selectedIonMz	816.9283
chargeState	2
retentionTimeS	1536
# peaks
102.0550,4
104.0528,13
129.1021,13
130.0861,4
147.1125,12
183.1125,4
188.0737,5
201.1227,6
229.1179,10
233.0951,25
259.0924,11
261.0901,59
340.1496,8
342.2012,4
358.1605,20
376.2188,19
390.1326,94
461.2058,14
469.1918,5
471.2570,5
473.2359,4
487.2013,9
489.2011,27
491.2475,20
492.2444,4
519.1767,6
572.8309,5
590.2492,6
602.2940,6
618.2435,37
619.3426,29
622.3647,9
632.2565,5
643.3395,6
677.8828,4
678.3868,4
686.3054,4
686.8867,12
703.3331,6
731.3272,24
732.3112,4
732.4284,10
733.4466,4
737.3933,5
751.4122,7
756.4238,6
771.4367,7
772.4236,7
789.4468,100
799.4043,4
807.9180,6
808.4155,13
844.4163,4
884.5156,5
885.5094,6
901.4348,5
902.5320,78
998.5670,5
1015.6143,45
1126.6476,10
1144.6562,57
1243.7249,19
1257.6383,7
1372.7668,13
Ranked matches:
#1 MEEVEIIGIKDTQK - confident, 99%
PTMs: none | Monoisotopic mass: 1631.8440 Da | Bond coverage: 12 of 13 | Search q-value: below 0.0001 | Species: Akkermansia muciniphila
Fragment matches: 789.4468 y7, 390.1326 b3, 902.5320 y8, 261.0901 b2, 1144.6562 y10, 1015.6143 y9, 618.2435 b5, 619.3426 y5, 489.2011 b4, 233.0951 a2, 731.3272 b6, 358.1605 internal EEV, 491.2475 y4, 376.2188 y3, 1243.7249 y11, 461.2058 a4, 129.1021 y1-H2O, 808.4155 precursor-NH3^2, 104.0528 imm M, 1372.7668 y12, 147.1125 y1, 686.8867 y12^2, 259.0924 internal EE, 732.4284 y6, 1126.6476 y10-H2O, 229.1179 internal EV, 622.3647 y11^2, 487.2013 internal EEVE, 340.1496 internal EEV-H2O, 772.4236 y7-NH3, 771.4367 y7-H2O, 751.4122 y13^2, 1257.6383 b11, 703.3331 a6, 807.9180 precursor-H2O^2, 885.5094 y8-NH3, 590.2492 a5, 201.1227 internal EV-CO, 572.8309 y10^2, 884.5156 y8-H2O, 901.4348 b8, 130.0861 y1-NH3, 342.2012 internal VEI, 473.2359 y4-H2O, 844.4163 b7, 102.0550 imm E, 678.3868 y12-H2O^2 13C, 677.8828 y12-H2O^2

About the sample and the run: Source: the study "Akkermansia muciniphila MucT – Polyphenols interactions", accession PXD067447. The biological source of the sample is Akkermansia muciniphila ATCC BAA-835. The sample: strain: MucT (ATCC BAA-835); material: cells; medium: basal medium; treatment: vehicle control; time: 21 h. The proteins were cleaved with trypsin. Acquisition details: instrument Orbitrap Exploris 480, fragmentation HCD.